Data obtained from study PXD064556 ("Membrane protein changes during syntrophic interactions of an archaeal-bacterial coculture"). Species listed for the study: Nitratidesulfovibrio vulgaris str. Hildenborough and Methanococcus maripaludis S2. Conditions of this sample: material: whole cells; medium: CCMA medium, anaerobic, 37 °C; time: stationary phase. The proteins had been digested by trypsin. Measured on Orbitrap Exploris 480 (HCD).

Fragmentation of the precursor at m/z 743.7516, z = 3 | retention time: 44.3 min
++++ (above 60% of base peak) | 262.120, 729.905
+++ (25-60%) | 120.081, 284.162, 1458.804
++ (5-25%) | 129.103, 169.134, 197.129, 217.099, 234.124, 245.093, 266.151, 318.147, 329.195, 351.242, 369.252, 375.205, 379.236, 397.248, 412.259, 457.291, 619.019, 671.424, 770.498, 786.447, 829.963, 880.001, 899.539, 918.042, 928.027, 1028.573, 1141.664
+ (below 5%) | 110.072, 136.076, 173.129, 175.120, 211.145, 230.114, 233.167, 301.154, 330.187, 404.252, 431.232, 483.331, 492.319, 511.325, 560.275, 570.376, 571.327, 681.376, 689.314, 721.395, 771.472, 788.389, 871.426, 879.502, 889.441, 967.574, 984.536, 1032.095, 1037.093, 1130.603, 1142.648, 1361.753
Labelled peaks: {"y1 +R": 175.120, "y3 +PG": 329.195, "y4 +K": 457.291, "y5 +L": 570.376, "y6 +T": 671.424, "y7 +V": 770.498, "y8 +E": 899.539, "y9 +E": 1028.573, "y10 +L": 1141.664, "y12 +GY": 1361.753, "y12^2+": 681.376, "y13 +P": 1458.804, "y13^2+": 729.905, "y14^2+ +I": 786.447, "y15^2+ +S": 829.963, "y16^2+ +V": 879.502, "y17^2+ +P": 928.027, "y17^3+": 619.019, "b2 +FN": 262.120, "b3 +L": 375.205, "b5 +PV": 571.327, "y13-NH3^2+": 721.395, "b2-NH3": 245.093, "a2": 234.124, "internal PV-CO": 169.134, "internal PV": 197.129, "internal LP": 211.145, "internal PVS-H2O": 266.151, "internal PVS": 284.162, "internal PGY": 318.147, "internal LPVS": 397.248, "internal IPGY": 431.232, "internal PGYLE": 560.275, "internal PGYLEE": 689.314, "imm F": 120.081, "imm Y": 136.076, "y16^2+ isotope": 880.001}
Ranked matches:
* FNLPVSIPGYLEEVTLKPGR [99%]
Formula: C104H165N25O29 | Error: +5.6 ppm | Cleavages seen: 16 of 19 | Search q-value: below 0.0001 | Protein match: Metallo-beta-lactamase family protein (DVU_1530, Q72BV4) | Organism: Nitratidesulfovibrio vulgaris | Order taken from the database: F1-N2, G9-Y10, P18-G19